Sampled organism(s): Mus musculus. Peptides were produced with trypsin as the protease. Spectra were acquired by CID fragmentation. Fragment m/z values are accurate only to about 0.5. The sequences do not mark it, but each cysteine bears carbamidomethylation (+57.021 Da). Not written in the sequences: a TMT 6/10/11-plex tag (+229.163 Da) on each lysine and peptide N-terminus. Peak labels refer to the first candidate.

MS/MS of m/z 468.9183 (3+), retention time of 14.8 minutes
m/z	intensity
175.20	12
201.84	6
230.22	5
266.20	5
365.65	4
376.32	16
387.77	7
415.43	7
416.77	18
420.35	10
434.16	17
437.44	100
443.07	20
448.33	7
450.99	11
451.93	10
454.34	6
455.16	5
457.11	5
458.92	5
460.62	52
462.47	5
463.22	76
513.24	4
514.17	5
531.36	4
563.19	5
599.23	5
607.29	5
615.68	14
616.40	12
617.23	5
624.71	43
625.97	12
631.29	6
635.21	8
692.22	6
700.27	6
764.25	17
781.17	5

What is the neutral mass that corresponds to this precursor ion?
Take the m/z, subtract 1.00728, multiply what remains by 3, and you get 1403.733 Da.

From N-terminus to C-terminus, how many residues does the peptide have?
11 residues.

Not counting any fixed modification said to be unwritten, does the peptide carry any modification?
No, there is none to report.

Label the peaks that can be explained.
175.20 → y1
443.07 → b2
615.68 → b10 2+
415.43 → a2
463.22 → precursor-H2O 3+

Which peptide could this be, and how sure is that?
NVSSAGEEARR
Estimated confidence: near certain, 99%
Close rivals: none